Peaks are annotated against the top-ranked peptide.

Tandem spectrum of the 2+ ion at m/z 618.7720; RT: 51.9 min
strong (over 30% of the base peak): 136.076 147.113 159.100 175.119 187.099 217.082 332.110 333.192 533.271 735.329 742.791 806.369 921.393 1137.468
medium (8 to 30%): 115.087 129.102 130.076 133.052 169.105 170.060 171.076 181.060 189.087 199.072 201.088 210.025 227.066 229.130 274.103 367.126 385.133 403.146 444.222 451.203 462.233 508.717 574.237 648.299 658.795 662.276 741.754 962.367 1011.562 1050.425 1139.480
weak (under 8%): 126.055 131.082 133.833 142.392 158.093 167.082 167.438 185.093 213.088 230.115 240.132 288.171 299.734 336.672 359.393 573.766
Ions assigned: y1 +K = 147.113 | y2 +W = 333.192 | y3 +E = 462.233 | y4 +A = 533.271 | y5 +D = 648.299 | y6 +S = 735.329 | y7 +A = 806.369 | y8 +D = 921.393 | y9 +E = 1050.425 | y10 +S = 1137.468 | y1-H2O = 129.102 | y3-H2O = 444.222 | internal-DAS = 274.103 | internal-SED = 332.110 | internal-SEDA = 403.146
Shortlist: {"VSEDASDAEWK": "secure"}
Cleavages seen: 10 of 10; Precursor neutral mass: 1235.529 Da; Termini: one end was not made by the enzyme; Residues the ladder does not order: none

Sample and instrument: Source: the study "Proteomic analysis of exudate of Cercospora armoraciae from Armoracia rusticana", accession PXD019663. Source organism: Cercospora armoraciae. Sample conditions: material: hyphal exudate droplets; medium: potato dextrose agar; time: 20 days growth. Proteins were proteolysed with trypsin. Tandem mass spectra were obtained on Orbitrap Fusion Lumos.